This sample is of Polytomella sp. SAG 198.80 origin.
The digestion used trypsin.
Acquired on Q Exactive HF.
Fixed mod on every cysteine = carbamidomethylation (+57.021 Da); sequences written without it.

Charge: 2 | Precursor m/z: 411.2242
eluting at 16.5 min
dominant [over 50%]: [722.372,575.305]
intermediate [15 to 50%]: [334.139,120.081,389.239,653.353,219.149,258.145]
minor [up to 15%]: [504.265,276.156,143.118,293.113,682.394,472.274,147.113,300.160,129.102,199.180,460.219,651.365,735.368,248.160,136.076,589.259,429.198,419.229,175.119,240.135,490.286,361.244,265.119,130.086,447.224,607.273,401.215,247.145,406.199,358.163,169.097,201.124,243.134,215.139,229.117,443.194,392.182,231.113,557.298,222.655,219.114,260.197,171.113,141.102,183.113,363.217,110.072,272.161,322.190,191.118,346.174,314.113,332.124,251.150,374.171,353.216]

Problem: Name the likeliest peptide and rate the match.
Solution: VFADLEK, high, 99%

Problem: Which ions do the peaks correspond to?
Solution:
| m/z | ion |
|---|---|
| 722.372 | y6 |
| 575.305 | y5 |
| 334.139 | internal FAD |
| 120.081 | Imm-F |
| 389.239 | y3 |
| 219.149 | a2 |
| 258.145 | y2-H2O |
| 504.265 | y4 |
| 276.156 | y2 |
| 147.113 | y1 |
| 129.102 | y1-H2O |
| 429.198 | internal ADLE |
| 130.086 | y1-NH3 |
| 447.224 | internal FADL |
| 247.145 | b2 |
| 358.163 | internal DLE |
| 201.124 | internal DL-CO |
| 243.134 | internal LE |
| 215.139 | internal LE-CO |
| 229.117 | internal DL |
| 557.298 | y5-H2O |
| 219.114 | internal FA |
| 191.118 | internal FA-CO |

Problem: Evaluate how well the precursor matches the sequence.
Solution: Since the calculated m/z is 411.2238, the error works out to +0.9 ppm.

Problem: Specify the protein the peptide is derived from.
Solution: 3-hydroxyacyl-CoA dehydrogenase (PPAR00522_LOCUS4198, A0A7S0UTE4, Polytomella parva), residues 404 to 410.